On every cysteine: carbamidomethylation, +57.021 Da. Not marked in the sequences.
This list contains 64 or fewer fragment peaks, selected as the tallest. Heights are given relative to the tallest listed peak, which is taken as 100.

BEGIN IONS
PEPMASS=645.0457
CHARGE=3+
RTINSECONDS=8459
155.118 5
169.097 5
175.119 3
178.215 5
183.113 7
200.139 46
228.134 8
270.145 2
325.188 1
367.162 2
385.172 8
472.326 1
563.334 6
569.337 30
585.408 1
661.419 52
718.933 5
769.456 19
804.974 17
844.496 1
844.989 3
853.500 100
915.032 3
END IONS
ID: NLPATDPLQRELLALIR
Confidence: 99%
PTMs: none
Precursor error: -0.2 ppm
Intensity explained: 92%
Cleavages seen: 8 of 16
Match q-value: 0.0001
Taxon: Macaca mulatta
Residues whose order the peaks leave open: N1-L2, P7-L12, A14-I16
Peaks accounted for:
- 175.119: y1
- 472.326: y4
- 585.408: y5
- 661.419: y11++
- 718.933: y12++
- 769.456: y13++
- 804.974: y14++
- 853.500: y15++
- 569.337: y15+++
- 228.134: b2
- 325.188: b3
- 844.496: y15-H2O++
- 844.989: y15-NH3++
- 200.139: a2
- 169.097: int PA
- 270.145: int PAT
- 385.172: int PATD

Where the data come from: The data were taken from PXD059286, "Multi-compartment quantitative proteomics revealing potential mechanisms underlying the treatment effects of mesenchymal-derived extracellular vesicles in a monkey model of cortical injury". The sample was taken from Macaca mulatta. Sample details: material: depleted plasma; health: cortical injury of primary motor cortex; time: 14 days after injury (before second infusion). Proteolysis: trypsin. These are HCD spectra acquired on Orbitrap Fusion Lumos.